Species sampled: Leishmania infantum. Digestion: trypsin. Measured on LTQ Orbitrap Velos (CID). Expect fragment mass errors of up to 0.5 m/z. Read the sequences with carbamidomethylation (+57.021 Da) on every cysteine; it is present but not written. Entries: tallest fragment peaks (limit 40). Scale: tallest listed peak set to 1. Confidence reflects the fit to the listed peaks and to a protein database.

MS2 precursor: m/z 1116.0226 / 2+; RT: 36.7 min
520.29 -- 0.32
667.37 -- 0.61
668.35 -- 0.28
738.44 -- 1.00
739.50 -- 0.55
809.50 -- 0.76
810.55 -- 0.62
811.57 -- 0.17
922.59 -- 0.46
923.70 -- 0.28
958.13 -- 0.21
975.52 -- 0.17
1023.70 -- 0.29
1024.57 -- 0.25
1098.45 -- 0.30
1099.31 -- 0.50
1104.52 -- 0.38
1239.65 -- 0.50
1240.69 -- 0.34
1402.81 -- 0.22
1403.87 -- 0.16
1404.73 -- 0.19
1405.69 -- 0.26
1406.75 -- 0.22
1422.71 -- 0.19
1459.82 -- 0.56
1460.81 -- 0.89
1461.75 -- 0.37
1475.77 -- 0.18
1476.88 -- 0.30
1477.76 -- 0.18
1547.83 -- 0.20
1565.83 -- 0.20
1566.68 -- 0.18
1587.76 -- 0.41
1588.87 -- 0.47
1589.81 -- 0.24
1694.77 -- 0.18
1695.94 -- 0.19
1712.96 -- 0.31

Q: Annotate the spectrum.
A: 520.29 = y4; 667.37 = y5; 738.44 = y6; 809.50 = y7; 922.59 = y8; 1023.70 = y9; 1239.65 = y11; 1402.81 = y12; 1459.82 = y13; 1587.76 = y14; 1422.71 = b12; 975.52 = b8-NH3; 1104.52 = b9-NH3; 1404.73 = b12-H2O; 1405.69 = b12-NH3; 1475.77 = b13-H2O; 1547.83 = b14-NH3; 1694.77 = b15-NH3; 668.35 = y5 isotope; 739.50 = y6 isotope; 923.70 = y8 isotope; 1240.69 = y11 isotope; 1403.87 = y12 isotope; 1406.75 = b12-NH3 isotope; 1588.87 = y14 isotope; 1695.94 = b15-NH3 isotope

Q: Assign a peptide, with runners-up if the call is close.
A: LWNTEQGYESTLAAFEESR
Confidence in the match: 99%
Other contenders: none found

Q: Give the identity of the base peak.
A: m/z 738.44 is labelled y6, which refers to the last 6 residues (AFEESR), charge 1+.

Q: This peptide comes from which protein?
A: 9,11-endoperoxide prostaglandin H2 reductase (LINF_310029700, A0A6L0XW33), residues 80 to 98; the same sequence is also encoded elsewhere (other genes: 1).